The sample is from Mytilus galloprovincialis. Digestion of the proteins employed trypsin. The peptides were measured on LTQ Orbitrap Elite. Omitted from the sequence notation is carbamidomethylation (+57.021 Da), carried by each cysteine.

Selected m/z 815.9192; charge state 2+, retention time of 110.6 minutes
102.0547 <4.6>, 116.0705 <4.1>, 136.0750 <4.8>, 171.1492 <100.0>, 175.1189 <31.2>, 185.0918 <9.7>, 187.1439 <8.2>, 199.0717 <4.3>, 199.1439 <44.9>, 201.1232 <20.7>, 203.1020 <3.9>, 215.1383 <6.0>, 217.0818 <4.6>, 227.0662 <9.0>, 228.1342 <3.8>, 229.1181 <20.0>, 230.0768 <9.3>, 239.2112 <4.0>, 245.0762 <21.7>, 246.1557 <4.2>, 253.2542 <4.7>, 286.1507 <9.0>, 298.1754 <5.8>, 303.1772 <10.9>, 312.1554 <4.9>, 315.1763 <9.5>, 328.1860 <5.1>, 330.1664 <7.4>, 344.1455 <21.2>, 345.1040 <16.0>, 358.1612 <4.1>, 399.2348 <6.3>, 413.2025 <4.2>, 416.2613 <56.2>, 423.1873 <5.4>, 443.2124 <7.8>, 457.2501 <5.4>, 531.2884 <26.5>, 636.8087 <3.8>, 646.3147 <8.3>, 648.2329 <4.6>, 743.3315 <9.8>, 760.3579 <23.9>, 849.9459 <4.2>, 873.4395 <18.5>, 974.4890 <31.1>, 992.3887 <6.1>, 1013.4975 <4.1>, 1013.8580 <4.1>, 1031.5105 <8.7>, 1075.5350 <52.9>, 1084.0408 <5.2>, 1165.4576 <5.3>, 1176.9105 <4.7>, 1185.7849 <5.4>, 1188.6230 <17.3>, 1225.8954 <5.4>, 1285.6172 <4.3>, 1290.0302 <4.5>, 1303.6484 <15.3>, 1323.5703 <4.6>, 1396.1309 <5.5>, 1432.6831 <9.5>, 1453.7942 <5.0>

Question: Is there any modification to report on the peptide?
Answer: Nope.

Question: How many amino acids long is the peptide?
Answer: 15 residues.

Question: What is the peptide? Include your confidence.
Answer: VVEDITTINDDIGAR - very high

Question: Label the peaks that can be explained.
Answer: 171.1492 -> a2+, 416.2613 -> y4+, 1075.5350 -> y10+, 199.1439 -> b2+, 175.1189 -> y1+, 974.4890 -> y9+, 531.2884 -> y5+, 760.3579 -> y7+, 245.0762 -> int(ED), 344.1455 -> int(VED), 201.1232 -> int(VE-CO), 229.1181 -> int(VE), 873.4395 -> y8+, 1188.6230 -> y11+, 345.1040 -> int(NDD), 1303.6484 -> y12+, 303.1772 -> y3+, 743.3315 -> y7-NH3+, 185.0918 -> int(TT-H2O), 1432.6831 -> y13+, 230.0768 -> int(ND), 286.1507 -> y3-NH3+, 227.0662 -> int(ED-H2O), 646.3147 -> y6+, 187.1439 -> int(IT-CO), 443.2124 -> b4+, 330.1664 -> int(DIT), 399.2348 -> y4-NH3+, 215.1383 -> int(IT), 328.1860 -> b3+, 312.1554 -> int(DIT-H2O), 217.0818 -> int(ED-CO), 102.0547 -> E immonium, 246.1557 -> y2+, 358.1612 -> int(EDI), 203.1020 -> int(TT), 228.1342 -> int(IN)

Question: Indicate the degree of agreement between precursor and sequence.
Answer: Expected m/z 815.9178; deviation +1.8 ppm.

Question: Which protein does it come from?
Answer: Parvin (MGAL_10B016136, A0A8B6E2B2), residues 220 to 234.